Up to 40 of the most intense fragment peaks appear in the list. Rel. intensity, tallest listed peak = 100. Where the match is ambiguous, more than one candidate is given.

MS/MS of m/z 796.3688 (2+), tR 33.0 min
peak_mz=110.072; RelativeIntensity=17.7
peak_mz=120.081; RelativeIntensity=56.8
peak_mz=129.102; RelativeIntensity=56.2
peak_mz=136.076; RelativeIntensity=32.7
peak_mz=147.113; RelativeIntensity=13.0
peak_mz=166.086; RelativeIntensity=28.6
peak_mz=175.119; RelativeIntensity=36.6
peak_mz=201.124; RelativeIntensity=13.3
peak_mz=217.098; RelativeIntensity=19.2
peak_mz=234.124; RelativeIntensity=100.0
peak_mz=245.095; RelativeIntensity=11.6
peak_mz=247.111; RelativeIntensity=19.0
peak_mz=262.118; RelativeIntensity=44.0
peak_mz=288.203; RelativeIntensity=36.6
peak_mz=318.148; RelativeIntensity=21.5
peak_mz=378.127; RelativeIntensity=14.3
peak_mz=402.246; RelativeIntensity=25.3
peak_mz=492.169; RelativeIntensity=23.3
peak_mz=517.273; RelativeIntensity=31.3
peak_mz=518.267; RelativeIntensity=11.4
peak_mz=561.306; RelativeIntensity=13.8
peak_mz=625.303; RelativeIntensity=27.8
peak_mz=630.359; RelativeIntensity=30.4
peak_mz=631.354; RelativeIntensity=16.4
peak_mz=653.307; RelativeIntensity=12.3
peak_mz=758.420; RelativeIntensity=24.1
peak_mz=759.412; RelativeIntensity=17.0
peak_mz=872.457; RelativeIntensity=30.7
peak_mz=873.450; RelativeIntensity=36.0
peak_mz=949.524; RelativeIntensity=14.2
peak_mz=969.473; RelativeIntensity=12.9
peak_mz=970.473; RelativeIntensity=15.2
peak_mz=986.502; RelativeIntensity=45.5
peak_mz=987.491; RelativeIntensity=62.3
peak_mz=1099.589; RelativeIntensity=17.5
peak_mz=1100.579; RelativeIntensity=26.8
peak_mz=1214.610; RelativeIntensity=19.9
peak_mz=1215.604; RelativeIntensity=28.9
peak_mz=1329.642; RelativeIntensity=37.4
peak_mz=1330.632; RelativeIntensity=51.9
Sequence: NFDDLNNQLDDIR [0.99]
Modifications: none
Formula: C66H102N20O26
Calculated monoisotopic mass: 1590.7274 Da
Mass error: -2.7 ppm
Matched intensity: 51%
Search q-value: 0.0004
Source protein: VWFA domain-containing protein (PMEA_00009234, A0AAU9WQ06)
Neutral mass: 1590.723 Da
Residues whose order the peaks leave open: N1-F2
Fragment ions:
- 120.081: F immonium
- 175.119: y1
- 234.124: a2
- 245.095: b2-NH3
- 262.118: b2
- 288.203: y2
- 492.169: b4
- 518.267: y4
- 631.354: y5
- 759.412: y6
- 873.450: y7
- 969.473: y8-H2O
- 970.473: y8-NH3
- 987.491: y8
- 1100.579: y9
- 1215.604: y10
- 1330.632: y11

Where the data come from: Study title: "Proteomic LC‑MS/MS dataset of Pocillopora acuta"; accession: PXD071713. This sample is of Pocillopora acuta origin. Sample details: material: whole larvae (pool of 10); time: planula larva. Protease for the digest: trypsin. Instrument = Q Exactive HF; fragmentation = HCD.